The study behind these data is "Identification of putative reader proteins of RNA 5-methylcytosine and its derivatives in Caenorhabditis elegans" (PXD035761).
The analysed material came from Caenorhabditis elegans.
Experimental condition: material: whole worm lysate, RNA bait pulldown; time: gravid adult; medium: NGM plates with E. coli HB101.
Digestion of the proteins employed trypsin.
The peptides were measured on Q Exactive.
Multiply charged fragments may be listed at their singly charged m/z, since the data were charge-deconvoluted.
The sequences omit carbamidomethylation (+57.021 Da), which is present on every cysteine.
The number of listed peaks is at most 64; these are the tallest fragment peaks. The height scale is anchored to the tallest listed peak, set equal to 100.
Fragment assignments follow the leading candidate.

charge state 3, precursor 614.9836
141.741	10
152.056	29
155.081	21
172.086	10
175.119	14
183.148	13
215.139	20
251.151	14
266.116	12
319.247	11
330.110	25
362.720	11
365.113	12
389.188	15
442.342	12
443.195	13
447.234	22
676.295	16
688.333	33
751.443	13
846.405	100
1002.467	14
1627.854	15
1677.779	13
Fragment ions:
- y1, 175.12
- y5, 447.23
- y7, 676.30
- y9, 846.41
- b7, 688.33
- b3-H2O, 330.11
- b4-H2O, 443.20
Candidates:
1) EAM(+15.99)LVGAPVIGLNDSGGAR [highly likely]
Theoretical neutral mass: 1841.9305 Da; Explained intensity: 48%; Bonds covered: 5 of 18; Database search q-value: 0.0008; Protein match: Propionyl-CoA carboxylase beta chain, mitochondrial (pccb-1, Q20676); Neutral mass: 1841.929 Da